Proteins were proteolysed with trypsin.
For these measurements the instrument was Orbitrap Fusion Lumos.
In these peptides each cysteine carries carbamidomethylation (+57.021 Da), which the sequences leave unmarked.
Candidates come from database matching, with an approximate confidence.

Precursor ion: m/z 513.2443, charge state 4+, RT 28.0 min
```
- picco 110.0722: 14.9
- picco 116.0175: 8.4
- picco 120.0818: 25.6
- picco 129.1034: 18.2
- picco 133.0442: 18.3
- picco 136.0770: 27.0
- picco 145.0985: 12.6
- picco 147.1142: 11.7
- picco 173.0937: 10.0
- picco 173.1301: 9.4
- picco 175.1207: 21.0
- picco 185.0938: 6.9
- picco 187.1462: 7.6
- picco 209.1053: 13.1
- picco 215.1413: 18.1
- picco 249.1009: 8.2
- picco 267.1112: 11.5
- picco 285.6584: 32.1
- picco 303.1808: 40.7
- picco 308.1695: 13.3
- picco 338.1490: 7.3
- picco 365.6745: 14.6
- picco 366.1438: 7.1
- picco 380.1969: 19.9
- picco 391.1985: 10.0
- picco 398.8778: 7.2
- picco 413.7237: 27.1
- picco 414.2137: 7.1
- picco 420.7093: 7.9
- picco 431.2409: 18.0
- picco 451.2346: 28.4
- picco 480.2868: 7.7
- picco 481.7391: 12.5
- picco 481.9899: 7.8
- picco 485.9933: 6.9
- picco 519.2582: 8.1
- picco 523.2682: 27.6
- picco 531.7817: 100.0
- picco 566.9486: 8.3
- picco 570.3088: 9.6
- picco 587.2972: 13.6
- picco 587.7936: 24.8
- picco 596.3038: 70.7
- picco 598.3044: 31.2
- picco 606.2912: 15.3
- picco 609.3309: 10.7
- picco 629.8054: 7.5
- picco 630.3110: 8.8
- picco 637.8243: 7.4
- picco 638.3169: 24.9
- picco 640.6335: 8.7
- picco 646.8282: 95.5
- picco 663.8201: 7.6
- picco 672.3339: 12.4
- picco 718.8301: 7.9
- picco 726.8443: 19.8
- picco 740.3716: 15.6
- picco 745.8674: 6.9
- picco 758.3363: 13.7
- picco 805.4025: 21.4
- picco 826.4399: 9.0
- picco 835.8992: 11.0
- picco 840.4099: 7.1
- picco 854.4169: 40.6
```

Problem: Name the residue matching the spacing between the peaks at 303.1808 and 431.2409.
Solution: The gap comes to 128.0601. The residue that fits is glutamine (Q), residue mass 128.0586.

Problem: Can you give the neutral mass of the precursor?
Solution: By the relation M = (m/z − 1.00728) × 4, M is 2048.948 Da.

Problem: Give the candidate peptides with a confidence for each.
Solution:
1. LEHAFCTETRPYNQGAR (prob. 99%)

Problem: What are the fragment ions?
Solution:
175.12: y1
303.18: y3
431.24: y4
805.40: y7
531.78: y9 2+
596.30: y10 2+
646.83: y11 2+
726.84: y12 2+
835.90: y14 2+
380.20: b3
451.23: b4
598.30: b5
758.34: b6
414.21: y4-NH3
523.27: y9-NH3 2+
587.30: y10-H2O 2+
587.79: y10-NH3 2+
637.82: y11-H2O 2+
638.32: y11-NH3 2+
215.14: a2
570.31: a5
209.11: HA internal
249.10: EH-H2O internal
267.11: EH internal
338.15: EHA internal
110.07: H immonium
120.08: F immonium
133.04: C(cam) immonium
136.08: Y immonium